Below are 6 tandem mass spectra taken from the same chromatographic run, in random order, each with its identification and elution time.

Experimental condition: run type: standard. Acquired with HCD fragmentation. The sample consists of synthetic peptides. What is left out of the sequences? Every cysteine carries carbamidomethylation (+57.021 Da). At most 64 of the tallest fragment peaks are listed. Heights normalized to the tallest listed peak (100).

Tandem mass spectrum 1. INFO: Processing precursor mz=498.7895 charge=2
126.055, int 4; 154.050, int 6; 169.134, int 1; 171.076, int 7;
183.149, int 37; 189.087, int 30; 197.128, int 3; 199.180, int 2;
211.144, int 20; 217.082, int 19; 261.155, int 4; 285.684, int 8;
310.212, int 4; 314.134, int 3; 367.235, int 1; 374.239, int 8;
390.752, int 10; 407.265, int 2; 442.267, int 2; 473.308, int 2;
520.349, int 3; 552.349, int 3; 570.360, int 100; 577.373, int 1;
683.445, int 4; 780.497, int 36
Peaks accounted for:
mz,ion
261.155,y3
374.239,y4
473.308,y5
570.360,y6
285.684,y6++
683.445,y7
780.497,y8
390.752,y8++
217.082,b2
314.134,b3
189.087,a2
169.134,internal-PV-CO
183.149,internal-PI-CO
197.128,internal-PV
211.144,internal-PI
310.212,internal-IPV
367.235,internal-PVLG
407.265,internal-PIPV
520.349,internal-PIPVL
577.373,internal-PIPVLG
Matches:
1) SEPIPVLGGK: 99%
tR = 35.2 min

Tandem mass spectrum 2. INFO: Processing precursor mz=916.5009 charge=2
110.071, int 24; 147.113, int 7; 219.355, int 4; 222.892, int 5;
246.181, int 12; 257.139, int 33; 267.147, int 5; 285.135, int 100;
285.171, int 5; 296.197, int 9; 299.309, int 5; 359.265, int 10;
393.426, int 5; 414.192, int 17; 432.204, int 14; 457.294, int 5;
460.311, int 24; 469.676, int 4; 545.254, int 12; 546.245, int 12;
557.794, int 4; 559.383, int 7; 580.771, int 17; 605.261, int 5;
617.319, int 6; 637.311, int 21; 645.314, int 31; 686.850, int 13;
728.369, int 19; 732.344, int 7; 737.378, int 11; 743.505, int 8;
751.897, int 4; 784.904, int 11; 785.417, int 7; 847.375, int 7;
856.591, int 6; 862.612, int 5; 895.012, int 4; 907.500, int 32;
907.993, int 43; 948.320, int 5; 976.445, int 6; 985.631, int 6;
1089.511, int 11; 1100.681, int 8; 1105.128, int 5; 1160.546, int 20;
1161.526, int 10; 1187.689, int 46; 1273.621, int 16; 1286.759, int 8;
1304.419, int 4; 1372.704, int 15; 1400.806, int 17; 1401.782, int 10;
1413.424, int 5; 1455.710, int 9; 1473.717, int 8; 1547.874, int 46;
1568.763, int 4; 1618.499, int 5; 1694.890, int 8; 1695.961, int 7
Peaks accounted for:
mz,ion
147.113,y1
246.181,y2
359.265,y3
460.311,y4
559.383,y5
743.505,y7
856.591,y8
985.631,y9
1187.689,y11
1286.759,y12
1400.806,y13
1547.874,y14
285.135,b2
432.204,b3
546.245,b4
645.314,b5
732.344,b6
847.375,b7
1089.511,b9
545.254,b9++
1160.546,b10
580.771,b10++
1273.621,b11
637.311,b11++
1372.704,b12
686.850,b12++
1473.717,b13
737.378,b13++
414.192,b3-H2O
1455.710,b13-H2O
728.369,b13-H2O++
784.904,b14-H2O++
257.139,a2
617.319,a5
907.500,precursor-H2O++
907.993,precursor-NH3++
110.071,H immonium
Matches:
1) HFFNVSDELALVTIVK: 99%
tR = 54.1 min

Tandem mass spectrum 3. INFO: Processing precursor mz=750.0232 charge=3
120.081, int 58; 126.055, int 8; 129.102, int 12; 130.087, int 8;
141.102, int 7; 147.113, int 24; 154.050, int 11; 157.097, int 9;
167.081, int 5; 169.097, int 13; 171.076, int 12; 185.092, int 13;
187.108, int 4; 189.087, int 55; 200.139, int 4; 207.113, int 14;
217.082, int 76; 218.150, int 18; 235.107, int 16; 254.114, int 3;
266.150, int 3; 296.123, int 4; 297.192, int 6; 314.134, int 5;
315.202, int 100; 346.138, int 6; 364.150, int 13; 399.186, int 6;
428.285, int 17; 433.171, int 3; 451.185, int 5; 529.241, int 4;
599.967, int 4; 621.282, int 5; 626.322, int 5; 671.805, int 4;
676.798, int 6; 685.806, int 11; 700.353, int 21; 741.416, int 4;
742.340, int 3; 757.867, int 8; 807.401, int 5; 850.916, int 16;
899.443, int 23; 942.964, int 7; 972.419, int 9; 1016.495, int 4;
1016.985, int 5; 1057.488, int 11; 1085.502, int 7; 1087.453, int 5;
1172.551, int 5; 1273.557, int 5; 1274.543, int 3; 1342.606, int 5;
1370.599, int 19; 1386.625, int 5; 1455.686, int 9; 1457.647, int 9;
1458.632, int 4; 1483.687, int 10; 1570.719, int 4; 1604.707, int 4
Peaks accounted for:
mz,ion
147.113,y1
218.150,y2
315.202,y3
428.285,y4
741.416,y7
1172.551,y11
700.353,y13++
757.867,y14++
807.401,y15++
850.916,y16++
899.443,y17++
942.964,y18++
1016.495,y19++
217.082,b2
364.150,b3
451.185,b4
1604.707,b15
129.102,y1-H2O
130.087,y1-NH3
200.139,y2-H2O
297.192,y3-H2O
1057.488,y10-H2O
346.138,b3-H2O
433.171,b4-H2O
189.087,a2
141.102,internal-PA-CO
157.097,internal-SP-CO
167.081,internal-SP-H2O
169.097,internal-PA
185.092,internal-SP
187.108,internal-SV
207.113,internal-FS-CO
235.107,internal-FS
296.123,internal-PSE-H2O
314.134,internal-PSE
399.186,internal-PSVD
626.322,internal-PSVDAR
120.081,F immonium
Matches:
1) SEFSPSVDARPCSSPSELPAK: 99%
tR = 29.2 min

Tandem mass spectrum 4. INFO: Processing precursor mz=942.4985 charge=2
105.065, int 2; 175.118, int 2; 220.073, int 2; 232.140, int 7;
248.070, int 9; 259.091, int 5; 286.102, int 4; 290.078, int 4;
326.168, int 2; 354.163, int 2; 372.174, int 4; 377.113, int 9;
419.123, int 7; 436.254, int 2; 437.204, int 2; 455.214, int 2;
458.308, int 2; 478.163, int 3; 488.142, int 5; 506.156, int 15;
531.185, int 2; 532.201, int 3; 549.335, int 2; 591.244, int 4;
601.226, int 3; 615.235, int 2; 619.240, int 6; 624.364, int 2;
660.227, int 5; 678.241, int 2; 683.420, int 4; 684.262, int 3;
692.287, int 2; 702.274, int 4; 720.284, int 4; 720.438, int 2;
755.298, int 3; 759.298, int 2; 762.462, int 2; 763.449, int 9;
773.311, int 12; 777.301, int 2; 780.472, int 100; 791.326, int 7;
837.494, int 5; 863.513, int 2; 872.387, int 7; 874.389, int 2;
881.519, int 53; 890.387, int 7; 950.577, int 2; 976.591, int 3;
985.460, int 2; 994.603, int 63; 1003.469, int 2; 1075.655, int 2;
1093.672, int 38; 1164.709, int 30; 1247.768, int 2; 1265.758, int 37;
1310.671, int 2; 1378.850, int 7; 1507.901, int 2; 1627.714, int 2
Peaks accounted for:
mz,ion
175.118,y1
232.140,y2
458.308,y4
683.420,y6
780.472,y7
881.519,y8
994.603,y9
1093.672,y10
1164.709,y11
1265.758,y12
1378.850,y13
1507.901,y14
248.070,b2
377.113,b3
506.156,b4
619.240,b5
720.284,b6
791.326,b7
890.387,b8
1003.469,b9
763.449,y7-NH3
863.513,y8-H2O
976.591,y9-H2O
1075.655,y10-H2O
488.142,b4-H2O
601.226,b5-H2O
702.274,b6-H2O
773.311,b7-H2O
872.387,b8-H2O
985.460,b9-H2O
220.073,a2
478.163,a4
591.244,a5
692.287,a6
259.091,internal-EE
290.078,internal-CE
372.174,internal-EEL
419.123,internal-CEE
436.254,internal-PPQL
549.335,internal-PPQLL
Matches:
1) SCEELTAVLTPPQLLGR: 99%
tR = 50.6 min

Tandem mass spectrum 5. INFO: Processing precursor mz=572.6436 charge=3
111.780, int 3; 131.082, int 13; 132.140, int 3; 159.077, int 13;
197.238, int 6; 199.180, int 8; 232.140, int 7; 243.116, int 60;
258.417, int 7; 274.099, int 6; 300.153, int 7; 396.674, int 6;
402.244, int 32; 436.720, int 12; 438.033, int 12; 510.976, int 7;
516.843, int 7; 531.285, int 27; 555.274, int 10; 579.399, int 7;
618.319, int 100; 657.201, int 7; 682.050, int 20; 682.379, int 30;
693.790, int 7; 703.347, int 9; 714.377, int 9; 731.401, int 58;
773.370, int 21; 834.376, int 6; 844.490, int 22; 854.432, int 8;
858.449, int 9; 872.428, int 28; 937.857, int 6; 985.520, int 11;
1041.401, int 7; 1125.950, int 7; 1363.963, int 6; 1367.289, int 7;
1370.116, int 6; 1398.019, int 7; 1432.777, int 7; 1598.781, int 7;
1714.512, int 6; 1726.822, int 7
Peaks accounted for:
mz,ion
232.140,y2
402.244,y4
531.285,y5
618.319,y6
731.401,y7
844.490,y8
159.077,b2
274.099,b3
773.370,b8
872.428,b9
985.520,b10
714.377,y7-NH3
555.274,b6-H2O
854.432,b9-H2O
131.082,a2
300.153,internal-VEA
Matches:
1) SADSLVEAVLISEGLGR: 99%
tR = 56.0 min

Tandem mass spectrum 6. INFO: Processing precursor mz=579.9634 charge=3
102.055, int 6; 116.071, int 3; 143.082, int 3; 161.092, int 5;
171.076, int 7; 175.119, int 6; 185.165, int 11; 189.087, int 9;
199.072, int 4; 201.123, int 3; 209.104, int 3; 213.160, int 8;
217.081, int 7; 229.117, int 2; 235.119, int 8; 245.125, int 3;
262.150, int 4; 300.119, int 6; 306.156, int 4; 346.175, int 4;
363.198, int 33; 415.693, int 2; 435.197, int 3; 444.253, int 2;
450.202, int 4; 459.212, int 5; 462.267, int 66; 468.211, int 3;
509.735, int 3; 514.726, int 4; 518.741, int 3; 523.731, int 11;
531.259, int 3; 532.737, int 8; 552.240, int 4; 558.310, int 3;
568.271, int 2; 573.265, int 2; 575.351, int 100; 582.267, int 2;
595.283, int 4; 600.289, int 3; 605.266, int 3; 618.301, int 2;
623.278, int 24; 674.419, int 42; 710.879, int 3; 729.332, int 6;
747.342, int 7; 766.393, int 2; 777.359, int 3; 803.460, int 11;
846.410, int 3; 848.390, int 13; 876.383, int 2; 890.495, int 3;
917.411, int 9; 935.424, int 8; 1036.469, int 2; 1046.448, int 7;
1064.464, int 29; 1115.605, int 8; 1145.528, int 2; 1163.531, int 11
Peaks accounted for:
mz,ion
175.119,y1
262.150,y2
363.198,y3
462.267,y4
575.351,y5
674.419,y6
803.460,y7
890.495,y8
1115.605,y11
558.310,y11++
710.879,y14++
189.087,b2
552.240,b5
623.278,b6
777.359,b8
848.390,b9
935.424,b10
468.211,b10++
1064.464,b11
532.737,b11++
1163.531,b12
582.267,b12++
245.125,y2-NH3
346.175,y3-NH3
444.253,y4-H2O
766.393,y15-H2O++
171.076,b2-H2O
300.119,b3-H2O
605.266,b6-H2O
415.693,b9-H2O++
917.411,b10-H2O
459.212,b10-H2O++
1046.448,b11-H2O
523.731,b11-H2O++
1145.528,b12-H2O
573.265,b12-H2O++
161.092,a2
595.283,a6
1036.469,a11
185.165,internal-VL-CO
199.072,internal-SE-H2O
201.123,internal-VT
209.104,internal-HA
213.160,internal-VL
217.081,internal-SE
229.117,internal-EV
235.119,internal-PH
306.156,internal-PHA
435.197,internal-EPHA
102.055,E immonium
Matches:
1) STEPHAPGASEVLVTSR: 99%
tR = 26.3 min